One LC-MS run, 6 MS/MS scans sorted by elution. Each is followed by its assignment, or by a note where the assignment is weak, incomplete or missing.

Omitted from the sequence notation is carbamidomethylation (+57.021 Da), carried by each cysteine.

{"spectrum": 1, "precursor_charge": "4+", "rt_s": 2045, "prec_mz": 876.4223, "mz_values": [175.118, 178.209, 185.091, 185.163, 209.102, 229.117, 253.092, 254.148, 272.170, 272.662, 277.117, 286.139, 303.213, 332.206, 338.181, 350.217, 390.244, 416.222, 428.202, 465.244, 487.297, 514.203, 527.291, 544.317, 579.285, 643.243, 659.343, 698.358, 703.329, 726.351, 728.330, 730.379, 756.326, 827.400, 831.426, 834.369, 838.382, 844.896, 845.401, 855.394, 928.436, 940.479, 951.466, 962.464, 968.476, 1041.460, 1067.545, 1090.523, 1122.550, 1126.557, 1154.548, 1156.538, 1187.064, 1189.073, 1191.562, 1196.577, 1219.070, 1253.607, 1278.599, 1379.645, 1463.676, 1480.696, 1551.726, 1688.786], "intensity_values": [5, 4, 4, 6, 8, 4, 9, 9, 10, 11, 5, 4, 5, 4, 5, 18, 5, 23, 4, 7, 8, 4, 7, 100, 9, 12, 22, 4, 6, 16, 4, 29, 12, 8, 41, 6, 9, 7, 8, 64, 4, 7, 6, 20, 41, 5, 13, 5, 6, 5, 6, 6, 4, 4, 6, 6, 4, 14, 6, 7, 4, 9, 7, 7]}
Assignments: 303.213 = y2; 390.244 = y3; 487.297 = y4; 544.317 = y5; 272.662 = y5^2; 659.343 = y6; 730.379 = y7; 831.426 = y8; 962.464 = y9; 1090.523 = y10; 1191.562 = y11; 1278.599 = y12; 1379.645 = y13; 1480.696 = y14; 1551.726 = y15; 1688.786 = y16; 844.896 = y16^2; 350.217 = b3; 465.244 = b4; 579.285 = b5; 726.351 = b6; 855.394 = b7; 428.202 = b7^2; 968.476 = b8; 1067.545 = b9; 1196.577 = b10; 1253.607 = b11; 527.291 = y5-NH3; 1463.676 = y14-NH3; 332.206 = b3-H2O; 185.163 = a2; 698.358 = a6; 827.400 = a7; 940.479 = a8; 185.091 = PS internal; 209.102 = HA internal; 229.117 = VE internal; 253.092 = HD internal; 277.117 = FE internal; 286.139 = VEG internal; 338.181 = TVH internal; 514.203 = HDNF internal; 845.401 = y16^2 M+1
Rank 1: VIHDNFEIVEGLM(+15.99)TTVHATTSTQMTADGPSRK
Match probability: 0.99
Chemical formula: C148H240N42O52S2; Monoisotopic mass: 3501.6868 Da; Protein match: Glyceraldehyde-3-phosphate dehydrogenase (Fjoh_4590, A5FB24); Species: Flavobacterium johnsoniae; Precursor neutral mass: 3501.660 Da

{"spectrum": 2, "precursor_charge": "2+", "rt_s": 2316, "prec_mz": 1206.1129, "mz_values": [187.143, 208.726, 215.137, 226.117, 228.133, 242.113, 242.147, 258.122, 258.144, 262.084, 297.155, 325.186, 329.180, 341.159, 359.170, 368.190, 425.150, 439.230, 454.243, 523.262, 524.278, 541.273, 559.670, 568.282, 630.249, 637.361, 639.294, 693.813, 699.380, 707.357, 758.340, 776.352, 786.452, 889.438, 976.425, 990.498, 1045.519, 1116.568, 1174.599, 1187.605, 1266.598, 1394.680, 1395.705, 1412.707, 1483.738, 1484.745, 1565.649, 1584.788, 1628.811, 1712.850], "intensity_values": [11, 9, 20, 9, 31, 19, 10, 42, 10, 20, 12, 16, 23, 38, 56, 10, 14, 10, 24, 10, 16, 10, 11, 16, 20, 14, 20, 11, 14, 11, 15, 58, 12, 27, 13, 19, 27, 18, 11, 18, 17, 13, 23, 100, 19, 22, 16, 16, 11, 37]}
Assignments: 639.294 = y5; 776.352 = y6; 889.438 = y7; 1045.519 = y9; 1116.568 = y10; 1187.605 = y11; 1412.707 = y13; 1483.738 = y14; 1584.788 = y15; 1712.850 = y17; 258.122 = b2; 359.170 = b3; 699.380 = b6; 258.144 = y2-H2O; 758.340 = y6-H2O; 341.159 = b3-H2O; 454.243 = b4-H2O; 568.282 = b5-H2O; 187.143 = TI-CO internal; 215.137 = TI internal; 226.117 = PQ internal; 228.133 = IN internal; 242.147 = IGA internal; 297.155 = APQ internal; 329.180 = TIN internal; 368.190 = APQA internal; 524.278 = PQAAGV internal; 1484.745 = y14 M+1
Rank 1: AWTINIGATAPQAAGVIHTDFEK
Match probability: 0.99
Chemical formula: C109H167N29O33; Monoisotopic mass: 2410.2281 Da; Protein match: Ribosome-binding ATPase YchF (ychF, A5FH20); Species: Flavobacterium johnsoniae; Precursor neutral mass: 2410.211 Da

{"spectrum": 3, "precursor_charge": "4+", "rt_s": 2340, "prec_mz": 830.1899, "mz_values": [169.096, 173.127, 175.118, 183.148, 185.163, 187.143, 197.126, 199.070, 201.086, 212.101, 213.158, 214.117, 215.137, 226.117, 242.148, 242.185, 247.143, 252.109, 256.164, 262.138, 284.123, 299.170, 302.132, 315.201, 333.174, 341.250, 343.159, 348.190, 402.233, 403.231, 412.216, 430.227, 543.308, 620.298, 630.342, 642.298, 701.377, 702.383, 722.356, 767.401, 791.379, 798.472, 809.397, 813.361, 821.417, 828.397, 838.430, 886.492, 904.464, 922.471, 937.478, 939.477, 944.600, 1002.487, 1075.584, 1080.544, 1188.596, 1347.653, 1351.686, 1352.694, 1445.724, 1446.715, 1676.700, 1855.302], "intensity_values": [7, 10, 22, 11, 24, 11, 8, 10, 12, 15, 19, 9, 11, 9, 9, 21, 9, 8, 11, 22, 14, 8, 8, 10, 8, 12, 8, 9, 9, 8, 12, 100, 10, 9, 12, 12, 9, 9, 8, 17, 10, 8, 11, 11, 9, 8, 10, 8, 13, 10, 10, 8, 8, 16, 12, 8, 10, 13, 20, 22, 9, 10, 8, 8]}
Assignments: 262.138 = y2; 333.174 = y3; 430.227 = y4; 543.308 = y5; 630.342 = y6; 701.377 = y7; 838.430 = y8; 939.477 = y9; 1351.686 = y13; 937.478 = y18^2; 242.185 = b2; 341.250 = b3; 412.216 = y4-H2O; 821.417 = y8-NH3; 214.117 = GGV internal; 284.123 = PAD internal; 299.170 = LAN internal; 343.159 = GGVE internal; 348.190 = VFT internal; 1352.694 = y13 M+1
Rank 1: LKVFTLAESLGGVESLANHPALMTHASIPADK
Match probability: 0.90
Chemical formula: C148H241N39O45S; Monoisotopic mass: 3316.7489 Da; Protein match: Cystathionine gamma-lyase (Fjoh_0710, A5FM18); Species: Flavobacterium johnsoniae; Precursor neutral mass: 3316.730 Da

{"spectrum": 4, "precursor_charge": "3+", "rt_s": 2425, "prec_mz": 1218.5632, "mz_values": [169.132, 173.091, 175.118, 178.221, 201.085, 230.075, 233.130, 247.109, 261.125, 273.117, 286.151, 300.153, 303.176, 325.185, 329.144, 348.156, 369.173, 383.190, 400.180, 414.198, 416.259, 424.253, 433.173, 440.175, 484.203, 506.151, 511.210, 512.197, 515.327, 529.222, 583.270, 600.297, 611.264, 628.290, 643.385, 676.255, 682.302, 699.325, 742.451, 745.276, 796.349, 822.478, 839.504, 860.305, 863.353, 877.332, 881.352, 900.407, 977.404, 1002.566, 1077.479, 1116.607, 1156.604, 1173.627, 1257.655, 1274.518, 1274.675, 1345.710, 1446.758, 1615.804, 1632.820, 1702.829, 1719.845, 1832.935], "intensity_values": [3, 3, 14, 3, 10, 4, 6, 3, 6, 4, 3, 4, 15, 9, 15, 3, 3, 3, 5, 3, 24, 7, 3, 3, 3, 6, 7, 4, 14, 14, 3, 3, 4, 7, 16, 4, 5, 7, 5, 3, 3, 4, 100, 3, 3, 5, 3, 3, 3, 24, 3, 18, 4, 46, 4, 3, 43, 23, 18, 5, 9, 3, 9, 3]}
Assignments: 175.118 = y1; 303.176 = y2; 416.259 = y3; 515.327 = y4; 643.385 = y5; 742.451 = y6; 839.504 = y7; 1002.566 = y8; 1116.607 = y9; 1173.627 = y10; 1274.675 = y11; 1345.710 = y12; 1446.758 = y13; 1632.820 = y15; 1719.845 = y16; 1832.935 = y17; 201.085 = b2; 300.153 = b3; 414.198 = b4; 529.222 = b5; 628.290 = b6; 699.325 = b7; 900.407 = b9; 286.151 = y2-NH3; 822.478 = y7-NH3; 1156.604 = y10-NH3; 1257.655 = y11-NH3; 1615.804 = y15-NH3; 1702.829 = y16-NH3; 511.210 = b5-H2O; 512.197 = b5-NH3; 611.264 = b6-NH3; 682.302 = b7-NH3; 173.091 = a2; 600.297 = a6; 230.075 = ND internal; 233.130 = M(+15.99)L-CO internal; 247.109 = VM(+15.99) internal; 261.125 = M(+15.99)L internal; 273.117 = ANS internal; 325.185 = PVQ internal; 329.144 = VND internal; 348.156 = M(+15.99)LS internal; 400.180 = NDVA internal; 424.253 = PVQV internal; 433.173 = DAVM(+15.99) internal
Rank 1: AEVNDVANSVM(+15.99)DGADAVM(+15.99)LSGETATGNYPVQVIQR
Match probability: 0.99
Chemical formula: C151H245N43O58S2; Monoisotopic mass: 3652.6985 Da; Protein match: Pyruvate kinase (Fjoh_1141, A5FKV1); Species: Flavobacterium johnsoniae; Precursor neutral mass: 3652.668 Da

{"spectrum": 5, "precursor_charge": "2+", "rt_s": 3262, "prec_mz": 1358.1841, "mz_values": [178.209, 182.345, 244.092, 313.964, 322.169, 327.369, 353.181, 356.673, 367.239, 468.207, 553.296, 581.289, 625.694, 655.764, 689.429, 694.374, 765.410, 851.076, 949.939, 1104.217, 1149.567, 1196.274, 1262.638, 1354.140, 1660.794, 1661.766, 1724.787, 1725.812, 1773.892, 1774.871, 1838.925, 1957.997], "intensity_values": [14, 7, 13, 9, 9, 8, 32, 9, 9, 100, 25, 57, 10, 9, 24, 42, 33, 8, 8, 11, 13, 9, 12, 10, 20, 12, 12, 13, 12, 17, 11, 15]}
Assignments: 689.429 = y6; 1149.567 = y10; 1724.787 = y15; 353.181 = b3; 468.207 = b4; 581.289 = b5; 694.374 = b6; 765.410 = b7; 1660.794 = y15-CH4SO; 1957.997 = y18-CH4SO; 553.296 = a5; 244.092 = QD internal
Rank 1: (-17.03)-QLQDIIAILGM(+15.99)EELSEEDKLSVSR
Match probability: 0.90
Chemical formula: C116H195N29O43S; Monoisotopic mass: 2714.3684 Da; Protein match: ATP synthase subunit beta (atpD, A5FLS1); Species: Flavobacterium johnsoniae; Precursor neutral mass: 2714.354 Da

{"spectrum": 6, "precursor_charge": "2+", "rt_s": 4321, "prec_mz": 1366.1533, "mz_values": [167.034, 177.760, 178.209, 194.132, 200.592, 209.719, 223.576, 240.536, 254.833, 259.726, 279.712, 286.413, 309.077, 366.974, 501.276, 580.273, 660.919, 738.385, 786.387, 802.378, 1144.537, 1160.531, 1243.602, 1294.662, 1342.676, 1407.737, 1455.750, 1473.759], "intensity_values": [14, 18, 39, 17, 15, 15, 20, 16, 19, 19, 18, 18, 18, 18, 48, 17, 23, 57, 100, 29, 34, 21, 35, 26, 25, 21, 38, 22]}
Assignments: 501.276 = y4; 786.387 = y7; 1144.537 = y11; 1243.602 = y12; 1342.676 = y13; 1455.750 = y14
Rank 1: NMVTGAAQM(+15.99)DGAILVVAATDGPMPQTR
Match probability: 0.35
Not ruled out: NM(+15.99)VTGAAQMDGAILVVAATDGPMPQTR (confidence 0.25); something unlisted (confidence 0.40)
Localization is not certain.
Precursor neutral mass: 2730.292 Da

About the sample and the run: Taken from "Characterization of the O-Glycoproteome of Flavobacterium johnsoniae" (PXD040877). Source species: Flavobacterium johnsoniae UW101. Conditions of this sample: strain: UW101; material: soluble fraction; extract: SDS-PAGE gel bands, trypsin digest. The proteins were cleaved with trypsin. Instrument: Orbitrap Fusion Lumos.